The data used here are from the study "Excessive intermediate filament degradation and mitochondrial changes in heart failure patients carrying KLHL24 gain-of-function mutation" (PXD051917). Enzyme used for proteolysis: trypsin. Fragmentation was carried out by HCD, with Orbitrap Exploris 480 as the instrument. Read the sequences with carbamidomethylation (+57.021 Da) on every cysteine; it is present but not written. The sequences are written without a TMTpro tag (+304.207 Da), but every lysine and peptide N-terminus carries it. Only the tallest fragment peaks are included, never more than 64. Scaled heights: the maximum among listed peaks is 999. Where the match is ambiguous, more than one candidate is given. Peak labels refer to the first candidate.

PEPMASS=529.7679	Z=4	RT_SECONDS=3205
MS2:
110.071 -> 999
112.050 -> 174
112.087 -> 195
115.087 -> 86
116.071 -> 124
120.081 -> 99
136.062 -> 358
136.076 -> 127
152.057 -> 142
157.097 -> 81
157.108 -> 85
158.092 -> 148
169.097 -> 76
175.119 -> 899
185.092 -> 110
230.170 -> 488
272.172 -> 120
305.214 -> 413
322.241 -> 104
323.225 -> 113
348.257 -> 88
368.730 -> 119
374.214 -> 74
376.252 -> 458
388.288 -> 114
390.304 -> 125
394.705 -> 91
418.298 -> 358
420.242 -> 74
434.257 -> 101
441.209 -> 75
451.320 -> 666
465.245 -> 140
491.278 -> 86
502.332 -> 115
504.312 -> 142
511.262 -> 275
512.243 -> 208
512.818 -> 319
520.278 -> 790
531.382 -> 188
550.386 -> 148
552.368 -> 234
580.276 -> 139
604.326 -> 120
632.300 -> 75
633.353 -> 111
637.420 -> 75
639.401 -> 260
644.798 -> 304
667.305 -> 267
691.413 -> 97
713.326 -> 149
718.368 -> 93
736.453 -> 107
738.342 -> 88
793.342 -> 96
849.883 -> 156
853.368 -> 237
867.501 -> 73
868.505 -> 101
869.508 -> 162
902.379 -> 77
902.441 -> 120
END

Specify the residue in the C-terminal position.
R (arginine).

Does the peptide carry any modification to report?
Nope.

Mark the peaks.
y1 at 175.119 | y3 at 374.214 | y5 at 632.300 | y6++ at 394.705 | y9++ at 580.276 | y10++ at 644.798 | y11++ at 713.326 | y12++ at 793.342 | y13++ at 849.883 | b1 at 418.298 | b2 at 531.382 | b3 at 691.413 | y1-H2O at 157.108 | y1-NH3 at 158.092 | a1 at 390.304 | imm H at 110.071 | imm R-NH3 at 112.087 | intact tag at 305.214

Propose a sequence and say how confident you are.
ILCHEQQDREEAQR (confident, 99%)